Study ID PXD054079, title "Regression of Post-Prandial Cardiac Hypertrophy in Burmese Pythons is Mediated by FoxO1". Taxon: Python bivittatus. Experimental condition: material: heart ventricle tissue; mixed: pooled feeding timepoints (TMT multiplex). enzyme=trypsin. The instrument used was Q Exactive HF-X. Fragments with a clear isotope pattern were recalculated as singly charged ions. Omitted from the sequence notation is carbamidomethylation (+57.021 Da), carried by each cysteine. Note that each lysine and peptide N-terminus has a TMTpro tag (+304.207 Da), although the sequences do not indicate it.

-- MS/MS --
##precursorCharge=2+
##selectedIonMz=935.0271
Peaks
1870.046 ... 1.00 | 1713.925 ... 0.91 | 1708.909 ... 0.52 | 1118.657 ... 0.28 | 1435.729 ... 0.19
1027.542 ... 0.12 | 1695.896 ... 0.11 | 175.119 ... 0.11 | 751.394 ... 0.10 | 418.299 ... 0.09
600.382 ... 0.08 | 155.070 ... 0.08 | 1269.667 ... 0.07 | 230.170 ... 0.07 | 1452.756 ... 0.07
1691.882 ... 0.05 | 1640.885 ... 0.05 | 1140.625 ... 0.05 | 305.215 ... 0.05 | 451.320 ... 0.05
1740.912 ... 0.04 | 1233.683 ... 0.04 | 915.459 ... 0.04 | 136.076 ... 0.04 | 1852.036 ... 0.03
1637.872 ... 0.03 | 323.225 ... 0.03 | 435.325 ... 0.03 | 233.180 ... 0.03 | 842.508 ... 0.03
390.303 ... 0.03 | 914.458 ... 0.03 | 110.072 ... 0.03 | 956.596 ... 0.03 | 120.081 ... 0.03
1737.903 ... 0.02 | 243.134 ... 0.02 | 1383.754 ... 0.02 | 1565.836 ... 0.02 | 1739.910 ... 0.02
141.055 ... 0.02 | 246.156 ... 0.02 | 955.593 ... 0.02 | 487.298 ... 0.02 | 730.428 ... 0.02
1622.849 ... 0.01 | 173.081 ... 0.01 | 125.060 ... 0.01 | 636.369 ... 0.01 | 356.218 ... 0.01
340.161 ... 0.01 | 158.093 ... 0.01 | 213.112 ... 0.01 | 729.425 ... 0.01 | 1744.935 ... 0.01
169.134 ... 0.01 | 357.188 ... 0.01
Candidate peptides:
1. LW(diox)DYLLELLQAR [90%]
Formula: C81[13C]7H138N18[15N]2O24; Monoisotopic mass: 1868.0368 Da; Cleavages seen: 10 of 11; Source protein: Spectrin beta chain, erythrocytic-like (LOC103067093, A0A9F2WA83)
Peaks accounted for:
- immonium Y, 136.076
- y1-NH3, 158.093
- y1, 175.119
- y2, 246.156
- whole tag, 305.215
- internal-LLE, 356.218
- y3-NH3, 357.188
- a1, 390.303
- b1, 418.299
- y4, 487.298
- y5, 600.382
- b2, 636.369
- y6, 729.425
- b3, 751.394
- y7, 842.508
- b4, 914.458
- y8, 955.593
- b5, 1027.542
- y9, 1118.657
- b6, 1140.625
- y10, 1233.683
- b7, 1269.667